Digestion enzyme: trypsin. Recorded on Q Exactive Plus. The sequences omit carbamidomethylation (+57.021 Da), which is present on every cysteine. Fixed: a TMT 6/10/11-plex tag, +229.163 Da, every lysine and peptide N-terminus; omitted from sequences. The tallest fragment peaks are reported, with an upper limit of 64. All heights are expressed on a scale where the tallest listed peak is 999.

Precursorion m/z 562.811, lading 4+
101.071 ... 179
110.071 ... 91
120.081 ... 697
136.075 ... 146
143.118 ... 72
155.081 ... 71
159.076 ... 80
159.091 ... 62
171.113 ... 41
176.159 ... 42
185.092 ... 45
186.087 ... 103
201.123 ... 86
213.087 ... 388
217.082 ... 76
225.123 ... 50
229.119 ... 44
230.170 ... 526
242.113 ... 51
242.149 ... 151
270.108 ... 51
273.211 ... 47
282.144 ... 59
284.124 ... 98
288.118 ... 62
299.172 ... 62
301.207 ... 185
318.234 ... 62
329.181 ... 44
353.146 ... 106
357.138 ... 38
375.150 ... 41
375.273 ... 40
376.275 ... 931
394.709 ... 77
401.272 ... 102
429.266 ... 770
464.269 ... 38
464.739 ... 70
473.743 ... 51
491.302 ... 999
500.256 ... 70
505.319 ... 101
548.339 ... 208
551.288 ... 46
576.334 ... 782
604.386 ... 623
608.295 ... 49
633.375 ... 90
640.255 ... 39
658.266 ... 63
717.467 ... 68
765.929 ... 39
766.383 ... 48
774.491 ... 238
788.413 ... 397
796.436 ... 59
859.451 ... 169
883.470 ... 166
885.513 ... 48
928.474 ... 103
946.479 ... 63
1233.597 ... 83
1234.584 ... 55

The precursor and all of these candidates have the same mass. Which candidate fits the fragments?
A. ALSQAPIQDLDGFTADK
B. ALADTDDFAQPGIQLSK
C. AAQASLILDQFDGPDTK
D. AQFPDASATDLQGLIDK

D

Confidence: confident, 99%
Annotation: 101.07 is Imm-Q | 120.08 is Imm-F | 143.12 is internal-GL-CO | 159.08 is internal-AS | 171.11 is internal-GL | 185.09 is internal-PD-CO | 186.09 is internal-QG | 201.12 is internal-DL-CO | 213.09 is internal-PD | 217.08 is internal-TD | 229.12 is internal-DL | 230.17 is whole tag | 242.15 is internal-LQ | 270.11 is internal-ATD-H2O | 273.21 is a1 | 284.12 is internal-PDA | 288.12 is internal-ATD | 299.17 is internal-LQG | 301.21 is b1 | 375.15 is internal-SATD | 376.28 is y1 | 401.27 is a2 | 429.27 is b2 | 491.30 is y2 | 548.34 is a3 | 576.33 is b3 | 604.39 is y3 | 717.47 is y4 | 774.49 is y5 | 788.41 is b5 | 859.45 is b6 | 928.47 is b7-H2O | 946.48 is b7 | 1233.60 is b10